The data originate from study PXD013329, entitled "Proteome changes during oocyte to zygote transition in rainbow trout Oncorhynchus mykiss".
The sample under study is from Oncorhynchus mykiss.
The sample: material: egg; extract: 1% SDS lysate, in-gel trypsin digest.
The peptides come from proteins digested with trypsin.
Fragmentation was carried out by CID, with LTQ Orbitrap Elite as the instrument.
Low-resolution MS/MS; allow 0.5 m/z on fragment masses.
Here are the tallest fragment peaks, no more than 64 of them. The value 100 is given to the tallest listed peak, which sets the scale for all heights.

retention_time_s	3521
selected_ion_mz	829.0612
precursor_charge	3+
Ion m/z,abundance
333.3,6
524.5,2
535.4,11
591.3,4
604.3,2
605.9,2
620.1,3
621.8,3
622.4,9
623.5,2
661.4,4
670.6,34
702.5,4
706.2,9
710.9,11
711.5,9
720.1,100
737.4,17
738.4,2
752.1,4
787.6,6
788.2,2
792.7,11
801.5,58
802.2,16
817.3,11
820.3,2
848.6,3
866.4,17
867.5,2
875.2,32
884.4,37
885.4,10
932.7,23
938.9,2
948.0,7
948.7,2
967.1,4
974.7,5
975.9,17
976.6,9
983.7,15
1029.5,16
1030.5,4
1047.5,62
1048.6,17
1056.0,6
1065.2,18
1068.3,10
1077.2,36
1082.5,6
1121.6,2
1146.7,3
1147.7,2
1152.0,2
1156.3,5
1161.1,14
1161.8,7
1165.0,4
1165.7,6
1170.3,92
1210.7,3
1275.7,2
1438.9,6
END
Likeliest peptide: GVSLYAPSHGLQEVYFDSN[Deamidated]SWK
Confidence: fairly high
Alternatives: none in contention
Theoretical neutral mass: 2484.1598 Da | Mass error: +0.8 ppm | Order taken from the database: G1-V2, P7-H9, G10-L11, N19-S20
Matched peaks: 333.3 = y_2 +WK, 535.4 = y_4 +N[Deamidated]S, 622.4 = y_5 +S, 737.4 = y_6 +D, 884.4 = y_7 +F, 1047.5 = y_8 +Y, 524.5 = y_8++, 1146.7 = y_9 +V, 1275.7 = y_10 +E, 702.5 = y_11++ +Q, 787.6 = y_13++ +GL, 948.0 = y_16++ +PSH, 983.7 = y_17++ +A, 1065.2 = y_18++ +Y, 1121.6 = y_19++ +L, 1165.0 = y_20++ +S, 591.3 = b_6, 1082.5 = b_11, 1210.7 = b_12 +Q, 605.9 = b_12++, 670.6 = b_13++ +E, 1438.9 = b_14 +V, 720.1 = b_14++, 801.5 = b_15++ +Y, 875.2 = b_16++ +F, 932.7 = b_17++ +D, 975.9 = b_18++ +S, 1077.2 = b_20++ +N[Deamidated]S, 1170.3 = b_21++ +W, 604.3 = y_5-H2O, 1029.5 = y_8-H2O, 661.4 = b_13-H2O++, 792.7 = b_15-H2O++, 967.1 = b_18-H2O++, 1068.3 = b_20-H2O++, 1161.1 = b_21-H2O++, 866.4 = y_7-H2O or b_16-H2O++, 623.5 = y_5 M+1, 738.4 = y_6 M+1, 885.4 = y_7 M+1, 1048.6 = y_8 M+1, 1147.7 = y_9 M+1